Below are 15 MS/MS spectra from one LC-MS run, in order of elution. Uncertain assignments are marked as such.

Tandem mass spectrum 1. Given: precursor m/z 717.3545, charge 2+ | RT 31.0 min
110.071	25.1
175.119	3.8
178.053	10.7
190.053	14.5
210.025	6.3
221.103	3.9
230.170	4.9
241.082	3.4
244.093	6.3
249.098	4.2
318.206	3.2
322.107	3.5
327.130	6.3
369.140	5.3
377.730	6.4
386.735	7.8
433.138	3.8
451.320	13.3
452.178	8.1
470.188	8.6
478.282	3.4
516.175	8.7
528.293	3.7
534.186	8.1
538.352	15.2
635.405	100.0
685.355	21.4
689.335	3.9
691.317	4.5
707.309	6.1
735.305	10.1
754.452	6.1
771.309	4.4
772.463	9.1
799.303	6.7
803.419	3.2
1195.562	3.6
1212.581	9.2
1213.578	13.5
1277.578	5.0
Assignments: 451.320 y1, 538.352 y2, 635.405 y3, 772.463 y4, 386.735 y4^2, 190.053 b1, 433.138 b3, 534.186 b4, 799.303 b6, 754.452 y4-H2O, 377.730 y4-H2O^2, 241.082 b2-CH4SO, 369.140 b3-CH4SO, 470.188 b4-CH4SO, 516.175 b4-H2O, 735.305 b6-CH4SO, 771.309 a6, 685.355 prec-CH4SO^2, 244.093 int DQ, 110.071 H immonium
Top candidate: [Acetyl]-M[Oxidation]DQTQHPSK[TMTpro]
Conf.: near certain
Close rivals: none in contention
Mods: acetylation on the N-terminus, oxidation on M1 and a TMTpro tag on K9
Elemental formula: C53[13C]7H97N15[15N]2O21S
Mass error: +0.2 ppm
Bond coverage: 7 of 8
Protein's organism: Mus musculus

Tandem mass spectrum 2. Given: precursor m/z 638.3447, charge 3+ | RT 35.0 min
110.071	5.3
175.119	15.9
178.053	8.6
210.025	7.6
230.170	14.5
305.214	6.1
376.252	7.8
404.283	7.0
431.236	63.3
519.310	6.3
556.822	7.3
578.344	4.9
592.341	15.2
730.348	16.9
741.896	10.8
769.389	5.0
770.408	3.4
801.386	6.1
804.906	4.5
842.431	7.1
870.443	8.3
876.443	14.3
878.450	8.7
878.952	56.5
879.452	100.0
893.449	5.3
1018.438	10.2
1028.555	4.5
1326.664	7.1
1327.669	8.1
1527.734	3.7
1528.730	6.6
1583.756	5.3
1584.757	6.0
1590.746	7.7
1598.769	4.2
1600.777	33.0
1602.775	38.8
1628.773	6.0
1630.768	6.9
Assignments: 175.119 y1, 431.236 y4, 730.348 y7, 801.386 y8, 1018.438 y10, 769.389 y12^2, 376.252 b1, 556.822 b5^2, 592.341 b6^2, 741.896 b9^2, 770.408 b10^2, 305.214 tag ion
Top candidate: [TMTpro]-ASK[TMTpro]GC[Carbamidomethyl]APSDGQAR
Conf.: near certain
Close rivals: none in contention
Mods: a TMTpro tag on the N-terminus, a TMTpro tag on K3 and carbamidomethylation on C5
Elemental formula: C66[13C]14H135N21[15N]4O26S
Mass error: +2.1 ppm
Bond coverage: 7 of 12
Protein's organism: Mus musculus

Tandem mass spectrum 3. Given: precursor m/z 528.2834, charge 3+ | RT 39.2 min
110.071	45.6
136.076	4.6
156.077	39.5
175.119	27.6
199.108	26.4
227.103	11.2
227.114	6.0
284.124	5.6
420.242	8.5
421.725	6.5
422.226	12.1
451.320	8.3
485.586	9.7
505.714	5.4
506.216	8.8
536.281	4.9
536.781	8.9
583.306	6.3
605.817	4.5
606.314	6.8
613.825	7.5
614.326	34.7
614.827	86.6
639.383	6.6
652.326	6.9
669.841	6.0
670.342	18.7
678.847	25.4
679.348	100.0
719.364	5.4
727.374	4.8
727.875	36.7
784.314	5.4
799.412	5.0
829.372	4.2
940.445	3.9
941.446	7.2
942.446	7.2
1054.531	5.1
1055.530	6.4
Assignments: 451.320 y1, 639.383 y3, 799.412 y4, 110.071 H immonium
Top candidate: [TMTpro]-GHTSPC[Carbamidomethyl]GMK[TMTpro]
Conf.: very likely
Close rivals: none in contention
Mods: a TMTpro tag on the N-terminus, carbamidomethylation on C6 and a TMTpro tag on K9
Elemental formula: C54[13C]14H113N15[15N]4O19S2
Mass error: +2.0 ppm
Bond coverage: 3 of 8
Protein's organism: Mus musculus

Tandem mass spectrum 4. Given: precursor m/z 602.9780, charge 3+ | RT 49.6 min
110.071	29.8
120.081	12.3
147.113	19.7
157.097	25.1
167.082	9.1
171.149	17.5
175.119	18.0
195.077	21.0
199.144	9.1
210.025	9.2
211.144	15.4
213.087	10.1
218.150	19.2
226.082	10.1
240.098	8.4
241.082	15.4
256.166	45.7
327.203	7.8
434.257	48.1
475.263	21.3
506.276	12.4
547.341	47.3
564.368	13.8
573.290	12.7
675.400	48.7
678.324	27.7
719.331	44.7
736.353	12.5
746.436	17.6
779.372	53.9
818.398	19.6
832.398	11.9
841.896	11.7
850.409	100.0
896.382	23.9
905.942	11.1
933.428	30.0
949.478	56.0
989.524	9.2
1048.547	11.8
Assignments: 175.119 y1, 475.263 y5, 719.331 y7, 818.398 y8, 933.428 y9, 434.257 b1, 547.341 b2, 675.400 b3, 746.436 b4, 989.524 b6
Top candidate: [TMTpro]-ELQAQDVDEGATAR
Conf.: near certain
Close rivals: none in contention
Mods: a TMTpro tag on the N-terminus
Elemental formula: C68[13C]7H124N20[15N]2O29
Mass error: +2.3 ppm
Bond coverage: 9 of 13
Protein's organism: Mus musculus

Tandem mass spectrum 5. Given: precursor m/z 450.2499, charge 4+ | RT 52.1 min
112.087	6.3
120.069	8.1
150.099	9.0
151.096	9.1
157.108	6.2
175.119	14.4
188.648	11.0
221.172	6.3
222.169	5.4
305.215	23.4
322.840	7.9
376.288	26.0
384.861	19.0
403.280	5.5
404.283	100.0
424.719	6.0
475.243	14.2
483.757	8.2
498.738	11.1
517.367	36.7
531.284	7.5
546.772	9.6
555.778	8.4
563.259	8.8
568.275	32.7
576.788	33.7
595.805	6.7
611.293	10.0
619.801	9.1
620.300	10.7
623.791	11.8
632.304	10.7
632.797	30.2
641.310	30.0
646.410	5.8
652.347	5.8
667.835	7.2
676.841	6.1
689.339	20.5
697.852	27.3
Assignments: 175.119 y1, 483.757 y7^2, 322.840 y7^3, 576.788 y9^2, 384.861 y9^3, 641.310 y10^2, 697.852 y11^2, 404.283 b1, 517.367 b2, 646.410 b3, 157.108 y1-H2O, 424.719 y6-NH3^2, 475.243 y7-NH3^2, 568.275 y9-NH3^2, 632.304 y10-H2O^2, 632.797 y10-NH3^2, 689.339 y11-NH3^2, 376.288 a1, 112.087 R-NH3 immonium, 305.215 tag ion
Top candidate: [TMTpro]-VLEGETARFRC[Carbamidomethyl]R
Conf.: very likely
Close rivals: none in contention
Mods: a TMTpro tag on the N-terminus and carbamidomethylation on C11
Elemental formula: C70[13C]7H129N23[15N]2O22S
Mass error: +3.6 ppm
Bond coverage: 5 of 11
Protein's organism: Mus musculus

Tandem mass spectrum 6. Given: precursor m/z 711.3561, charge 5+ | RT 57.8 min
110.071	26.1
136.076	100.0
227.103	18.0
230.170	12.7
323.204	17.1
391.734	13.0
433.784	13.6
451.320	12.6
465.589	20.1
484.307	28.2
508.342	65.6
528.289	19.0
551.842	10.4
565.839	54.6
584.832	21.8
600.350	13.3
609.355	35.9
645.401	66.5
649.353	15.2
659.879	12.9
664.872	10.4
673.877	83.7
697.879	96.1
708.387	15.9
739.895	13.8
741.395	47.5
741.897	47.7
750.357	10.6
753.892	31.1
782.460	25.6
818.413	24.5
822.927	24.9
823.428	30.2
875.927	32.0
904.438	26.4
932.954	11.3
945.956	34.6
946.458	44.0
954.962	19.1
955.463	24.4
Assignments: 451.320 y1, 508.342 y2, 645.401 y3, 323.204 y3^2, 782.460 y4, 391.734 y4^2, 528.289 y6^2, 584.832 y7^2, 649.353 y8^2, 697.879 y9^2, 465.589 y9^3, 741.395 y10^2, 822.927 y11^2, 433.784 b2^2, 484.307 b3^2, 565.839 b4^2, 609.355 b5^2, 673.877 b6^2, 753.892 b7^2, 818.413 b8^2, 875.927 b9^2, 904.438 b10^2, 954.962 b11^2, 600.350 b5-H2O^2, 664.872 b6-H2O^2, 945.956 b11-H2O^2, 227.103 int PE, 750.357 int PEISWH, 110.071 H immonium, 136.076 Y immonium, 741.897 y10^2 13C, 823.428 y11^2 13C, 946.458 b11-H2O^2 13C, 955.463 b11^2 13C
Top candidate: [TMTpro]-EK[TMTpro]TYSEC[Carbamidomethyl]EDGTYSPEISWHHGK[TMTpro]
Conf.: near certain
Close rivals: none in contention
Mods: a TMTpro tag on the N-terminus, a TMTpro tag on K2, carbamidomethylation on C7 and a TMTpro tag on K22
Elemental formula: C138[13C]21H237N33[15N]6O50S
Mass error: -0.2 ppm
Bond coverage: 19 of 21

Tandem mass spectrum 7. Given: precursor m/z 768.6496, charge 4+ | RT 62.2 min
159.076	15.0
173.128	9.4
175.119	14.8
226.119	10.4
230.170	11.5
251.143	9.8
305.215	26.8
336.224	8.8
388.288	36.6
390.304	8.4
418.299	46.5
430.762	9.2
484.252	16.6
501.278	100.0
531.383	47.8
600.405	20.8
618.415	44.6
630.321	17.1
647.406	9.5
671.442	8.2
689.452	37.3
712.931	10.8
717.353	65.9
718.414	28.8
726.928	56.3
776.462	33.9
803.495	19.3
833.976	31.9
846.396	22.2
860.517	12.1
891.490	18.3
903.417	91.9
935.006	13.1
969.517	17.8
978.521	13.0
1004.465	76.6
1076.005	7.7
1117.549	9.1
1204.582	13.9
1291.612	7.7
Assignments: 175.119 y1, 501.278 y4, 251.143 y4^2, 630.321 y5, 717.353 y6, 846.396 y7, 903.417 y8, 1004.465 y9, 1117.549 y10, 1204.582 y11, 1291.612 y12, 418.299 b1, 531.383 b2, 618.415 b3, 689.452 b4, 803.495 b5, 860.517 b6, 726.928 b8^2, 776.462 b9^2, 833.976 b10^2, 484.252 y4-NH3, 600.405 b3-H2O, 671.442 b4-H2O, 718.414 b8-NH3^2, 969.517 b13-NH3^2, 390.304 a1, 159.076 int SA, 226.119 int PQ, 647.406 int K[TMTpro]VD, 305.215 tag ion
Top candidate: [TMTpro]-IISANGC[Carbamidomethyl]K[TMTpro]VDNSSLTGESEPQTR
Conf.: very likely
Close rivals: none in contention
Mods: a TMTpro tag on the N-terminus, carbamidomethylation on C7 and a TMTpro tag on K8
Elemental formula: C115[13C]14H217N33[15N]4O46S
Mass error: -5.1 ppm
Bond coverage: 19 of 22
Protein's organism: Mus musculus

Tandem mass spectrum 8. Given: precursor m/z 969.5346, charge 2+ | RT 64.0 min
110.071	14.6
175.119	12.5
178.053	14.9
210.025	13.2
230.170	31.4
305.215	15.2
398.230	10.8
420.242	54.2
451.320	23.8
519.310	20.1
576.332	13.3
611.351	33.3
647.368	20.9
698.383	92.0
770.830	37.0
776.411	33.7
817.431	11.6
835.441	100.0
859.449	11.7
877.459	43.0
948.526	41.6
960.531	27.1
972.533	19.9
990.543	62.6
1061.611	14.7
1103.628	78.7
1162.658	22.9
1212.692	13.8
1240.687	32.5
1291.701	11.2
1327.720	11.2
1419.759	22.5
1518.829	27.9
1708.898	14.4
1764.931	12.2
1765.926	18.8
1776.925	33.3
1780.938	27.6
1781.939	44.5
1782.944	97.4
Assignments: 451.320 y1, 611.351 y2, 698.383 y3, 835.441 y4, 948.526 y5, 1061.611 y6, 1162.658 y7, 1291.701 y8, 1419.759 y10, 1518.829 y11, 420.242 b1, 519.310 b2, 576.332 b3, 647.368 b4, 776.411 b5, 877.459 b6, 990.543 b7, 1103.628 b8, 1240.687 b9, 1327.720 b10, 817.431 y4-H2O, 859.449 b6-H2O, 972.533 b7-H2O, 1212.692 a9, 960.531 prec-H2O^2, 110.071 H immonium, 305.215 tag ion
Top candidate: [TMTpro]-DVGAETLLHSC[Carbamidomethyl]K[TMTpro]
Conf.: near certain
Close rivals: none in contention
Mods: a TMTpro tag on the N-terminus, carbamidomethylation on C11 and a TMTpro tag on K12
Elemental formula: C71[13C]14H142N18[15N]4O26S
Mass error: +0.5 ppm
Bond coverage: 11 of 11
Protein's organism: Mus musculus

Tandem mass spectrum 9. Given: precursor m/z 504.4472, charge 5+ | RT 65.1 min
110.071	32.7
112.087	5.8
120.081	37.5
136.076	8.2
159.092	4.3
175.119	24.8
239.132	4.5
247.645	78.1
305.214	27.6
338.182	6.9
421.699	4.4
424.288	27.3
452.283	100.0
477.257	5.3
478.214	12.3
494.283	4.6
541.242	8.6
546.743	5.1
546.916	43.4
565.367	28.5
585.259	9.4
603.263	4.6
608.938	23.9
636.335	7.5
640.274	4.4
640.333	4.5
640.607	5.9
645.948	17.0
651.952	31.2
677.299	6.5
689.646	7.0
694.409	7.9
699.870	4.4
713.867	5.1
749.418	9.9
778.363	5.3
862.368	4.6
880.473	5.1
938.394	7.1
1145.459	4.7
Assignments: 175.119 y1, 494.283 y3, 247.645 y3^2, 478.214 y6^2, 546.743 y7^2, 677.299 y9^2, 546.916 y11^3, 585.259 y12^3, 608.938 y13^3, 651.952 y14^3, 689.646 y15^3, 452.283 b1, 565.367 b2, 694.409 b3, 880.473 b5, 640.333 b8^2, 713.867 b9^2, 477.257 y3-NH3, 239.132 y3-NH3^2, 778.363 y5-NH3, 938.394 y6-NH3, 424.288 a1, 110.071 H immonium, 112.087 R-NH3 immonium, 120.081 F immonium, 136.076 Y immonium, 159.092 W immonium, 305.214 tag ion
Top candidate: [TMTpro]-FLEADERNFHC[Carbamidomethyl]WDYRR
Conf.: near certain
Close rivals: none in contention
Mods: a TMTpro tag on the N-terminus and carbamidomethylation on C11
Elemental formula: C106[13C]7H161N31[15N]2O31S
Mass error: +2.5 ppm
Bond coverage: 11 of 15
Protein's organism: Mus musculus

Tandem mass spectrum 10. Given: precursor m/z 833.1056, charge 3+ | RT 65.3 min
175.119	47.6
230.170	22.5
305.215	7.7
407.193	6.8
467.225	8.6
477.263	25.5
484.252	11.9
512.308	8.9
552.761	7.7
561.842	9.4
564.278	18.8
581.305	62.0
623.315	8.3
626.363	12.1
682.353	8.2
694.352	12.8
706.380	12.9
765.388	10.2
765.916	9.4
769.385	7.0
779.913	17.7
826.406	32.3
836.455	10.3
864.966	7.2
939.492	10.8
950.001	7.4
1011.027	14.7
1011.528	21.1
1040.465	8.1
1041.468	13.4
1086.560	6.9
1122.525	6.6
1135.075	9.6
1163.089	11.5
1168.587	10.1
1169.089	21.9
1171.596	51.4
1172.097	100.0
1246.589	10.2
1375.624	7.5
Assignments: 175.119 y1, 484.252 y4, 581.305 y5, 682.353 y6, 769.385 y7, 826.406 y8, 939.492 y9, 1086.560 y10, 1246.589 y11, 1375.624 y12, 1011.027 y16^2, 477.263 b2, 512.308 b5^2, 561.842 b6^2, 626.363 b7^2, 706.380 b8^2, 779.913 b9^2, 836.455 b10^2, 864.966 b11^2, 467.225 y4-NH3, 564.278 y5-NH3, 950.001 b13-H2O^2, 407.193 int PPPD, 305.215 tag ion, 1011.528 y16^2 13C
Top candidate: [TMTpro]-GDGGK[TMTpro]VEC[Carbamidomethyl]FIGSTPPPDR
Conf.: near certain
Close rivals: none in contention
Mods: a TMTpro tag on the N-terminus, a TMTpro tag on K5 and carbamidomethylation on C8
Elemental formula: C96[13C]14H175N25[15N]4O34S
Mass error: +0.9 ppm
Bond coverage: 12 of 17
Protein's organism: Mus musculus

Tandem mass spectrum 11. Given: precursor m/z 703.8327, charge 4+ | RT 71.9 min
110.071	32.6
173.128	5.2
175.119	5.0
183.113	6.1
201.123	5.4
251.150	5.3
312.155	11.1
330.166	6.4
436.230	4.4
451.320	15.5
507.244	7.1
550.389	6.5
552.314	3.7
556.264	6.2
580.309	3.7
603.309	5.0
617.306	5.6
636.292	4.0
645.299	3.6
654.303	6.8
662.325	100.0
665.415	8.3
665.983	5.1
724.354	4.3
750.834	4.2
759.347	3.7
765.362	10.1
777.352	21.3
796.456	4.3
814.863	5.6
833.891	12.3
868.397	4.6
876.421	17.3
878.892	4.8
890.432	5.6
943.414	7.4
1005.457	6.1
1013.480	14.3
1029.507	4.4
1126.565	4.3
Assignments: 451.320 y1, 550.389 y2, 665.415 y3, 796.456 y4, 1029.507 b6, 750.834 b10^2, 814.863 b11^2, 878.892 b12^2, 943.414 b13^2, 110.071 H immonium
Top candidate: [TMTpro]-IYEGMMHSSC[Carbamidomethyl]QQEMMDVK[TMTpro]
Conf.: near certain
Close rivals: none in contention
Mods: a TMTpro tag on the N-terminus, carbamidomethylation on C10 and a TMTpro tag on K18
Elemental formula: C105[13C]14H192N26[15N]4O37S5
Mass error: -0.1 ppm
Bond coverage: 9 of 17
Protein's organism: Mus musculus

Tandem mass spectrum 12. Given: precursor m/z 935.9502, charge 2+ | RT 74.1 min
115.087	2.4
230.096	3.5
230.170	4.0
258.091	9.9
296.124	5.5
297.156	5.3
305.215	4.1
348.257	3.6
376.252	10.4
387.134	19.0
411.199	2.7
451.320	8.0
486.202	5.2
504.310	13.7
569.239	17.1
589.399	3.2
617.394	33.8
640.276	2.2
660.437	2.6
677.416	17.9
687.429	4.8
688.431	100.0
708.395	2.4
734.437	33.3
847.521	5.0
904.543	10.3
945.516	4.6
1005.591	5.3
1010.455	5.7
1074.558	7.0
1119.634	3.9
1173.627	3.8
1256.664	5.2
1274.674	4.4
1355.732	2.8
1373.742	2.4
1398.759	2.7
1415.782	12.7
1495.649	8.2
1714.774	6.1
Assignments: 1010.455 y8, 1495.649 y12, 376.252 b1, 348.257 a1, 305.215 tag ion
Top candidate: [TMTpro]-APLC[Carbamidomethyl]DC[Carbamidomethyl]TC[Carbamidomethyl]FGLPR
Conf.: toss-up
Close rivals: none in contention

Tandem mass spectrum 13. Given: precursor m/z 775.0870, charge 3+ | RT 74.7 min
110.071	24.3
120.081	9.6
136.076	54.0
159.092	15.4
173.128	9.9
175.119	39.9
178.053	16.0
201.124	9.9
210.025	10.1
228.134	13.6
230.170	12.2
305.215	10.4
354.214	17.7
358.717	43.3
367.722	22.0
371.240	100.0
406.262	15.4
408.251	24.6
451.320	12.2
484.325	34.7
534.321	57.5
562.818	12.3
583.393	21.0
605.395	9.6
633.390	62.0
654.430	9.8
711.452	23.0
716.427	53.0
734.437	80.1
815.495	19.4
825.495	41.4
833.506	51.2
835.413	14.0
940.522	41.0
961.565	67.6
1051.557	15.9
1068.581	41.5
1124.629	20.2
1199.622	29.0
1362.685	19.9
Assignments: 175.119 y1, 371.240 y3, 484.325 y4, 583.393 y5, 654.430 y6, 711.452 y7, 825.495 y8, 940.522 y9, 1068.581 y10, 1199.622 y11, 1362.685 y12, 406.262 b1, 534.321 b2, 633.390 b3, 734.437 b4, 833.506 b5, 961.565 b6, 1124.629 b7, 354.214 y3-NH3, 1051.557 y10-NH3, 716.427 b4-H2O, 815.495 b5-H2O, 605.395 a3, 173.128 int VT-CO, 201.124 int VT, 228.134 int QV, 136.076 Y immonium, 305.215 tag ion
Top candidate: [TMTpro]-TQVTVQYMQDNGAVIPVR
Conf.: near certain
Close rivals: none in contention
Mods: a TMTpro tag on the N-terminus
Elemental formula: C95[13C]7H168N26[15N]2O31S
Mass error: +2.8 ppm
Bond coverage: 16 of 17
Protein's organism: Mus musculus

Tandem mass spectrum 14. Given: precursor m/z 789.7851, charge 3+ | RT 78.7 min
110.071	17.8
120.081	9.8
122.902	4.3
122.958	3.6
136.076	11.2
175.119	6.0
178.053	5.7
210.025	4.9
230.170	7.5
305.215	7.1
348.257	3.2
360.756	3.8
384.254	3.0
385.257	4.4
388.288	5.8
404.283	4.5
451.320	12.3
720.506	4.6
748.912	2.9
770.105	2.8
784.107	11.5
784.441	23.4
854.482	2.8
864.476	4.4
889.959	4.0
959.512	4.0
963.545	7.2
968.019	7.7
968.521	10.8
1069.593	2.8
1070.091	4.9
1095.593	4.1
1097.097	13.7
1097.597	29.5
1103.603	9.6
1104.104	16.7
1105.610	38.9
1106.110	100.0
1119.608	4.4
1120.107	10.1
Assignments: 451.320 y1, 720.506 y3, 360.756 y3^2, 404.283 b1, 784.107 prec-NH3^3, 305.215 tag ion, 784.441 prec-NH3^3 13C
Top candidate: [TMTpro]-VQEEARC[Carbamidomethyl]LVEELRK[TMTpro]
Conf.: toss-up
Close rivals: none in contention

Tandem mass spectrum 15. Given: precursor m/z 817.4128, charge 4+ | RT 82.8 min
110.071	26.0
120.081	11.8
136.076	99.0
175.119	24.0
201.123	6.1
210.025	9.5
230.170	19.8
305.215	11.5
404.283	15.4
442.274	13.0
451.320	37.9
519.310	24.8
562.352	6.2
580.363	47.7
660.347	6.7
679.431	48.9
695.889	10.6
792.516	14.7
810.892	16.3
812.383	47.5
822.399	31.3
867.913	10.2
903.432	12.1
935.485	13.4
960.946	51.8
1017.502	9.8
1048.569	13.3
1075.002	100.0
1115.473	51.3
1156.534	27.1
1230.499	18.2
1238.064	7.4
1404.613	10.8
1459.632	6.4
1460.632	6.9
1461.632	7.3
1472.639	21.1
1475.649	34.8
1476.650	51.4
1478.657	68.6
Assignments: 451.320 y1, 580.363 y2, 679.431 y3, 792.516 y4, 810.892 b11^2, 867.913 b13^2, 903.432 b14^2, 960.946 b15^2, 1075.002 b17^2, 1156.534 b18^2, 1238.064 b19^2, 562.352 y2-H2O, 201.123 int SL, 136.076 Y immonium, 305.215 tag ion
Top candidate: [TMTpro]-C[Carbamidomethyl]SLSWGRPQEDGGADIDYYIVEK[TMTpro]
Conf.: near certain
Close rivals: none in contention
Mods: a TMTpro tag on the N-terminus, carbamidomethylation on C1 and a TMTpro tag on K23
Elemental formula: C132[13C]14H222N32[15N]4O46S
Mass error: +0.3 ppm
Bond coverage: 10 of 22
Protein's organism: Mus musculus

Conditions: Species in the dataset: Acyrthosiphon pisum and Mus musculus. Sample details: material: tissue membrane protein fraction (pooled TMT mix of six tissues); tmt channels: kidney, heart, brain, liver, brown adipose tissue, white adipose tissue (2 replicates each), tissue mixture; extract: SDC-ACE enriched de-palmitoylated peptides; method: TMTpro labelling, high pH RP fractionation, Orbitrap Exploris 480, HCD; fraction: high pH fraction 05. Peptides were generated by digestion with trypsin. Spectra were acquired by HCD fragmentation.